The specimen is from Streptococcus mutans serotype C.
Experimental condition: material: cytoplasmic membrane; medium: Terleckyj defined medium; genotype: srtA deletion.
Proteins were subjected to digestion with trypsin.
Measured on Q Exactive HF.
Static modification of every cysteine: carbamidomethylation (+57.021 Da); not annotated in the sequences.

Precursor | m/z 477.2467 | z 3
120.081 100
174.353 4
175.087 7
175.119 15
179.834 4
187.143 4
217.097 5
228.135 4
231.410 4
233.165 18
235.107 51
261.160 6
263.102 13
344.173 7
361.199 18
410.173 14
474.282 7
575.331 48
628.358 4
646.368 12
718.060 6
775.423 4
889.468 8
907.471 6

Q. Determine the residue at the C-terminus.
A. R (arginine).

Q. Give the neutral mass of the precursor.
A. Take the m/z, subtract 1.00728, multiply what remains by 3, and you get 1428.718 Da.

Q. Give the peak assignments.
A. {"y1": 175.119, "y2": 361.199, "y3": 474.282, "y4": 575.331, "y5": 646.368, "y7": 907.471, "b2": 263.102, "b3": 410.173, "y2-NH3": 344.173, "y5-H2O": 628.358, "y6-H2O": 775.423, "y7-H2O": 889.468, "a2": 235.107, "IN internal": 228.135, "FI-CO internal": 233.165, "FI internal": 261.160, "imm(F)": 120.081}

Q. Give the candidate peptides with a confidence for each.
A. {"DFFINFATIWR": "near certain, 99%"}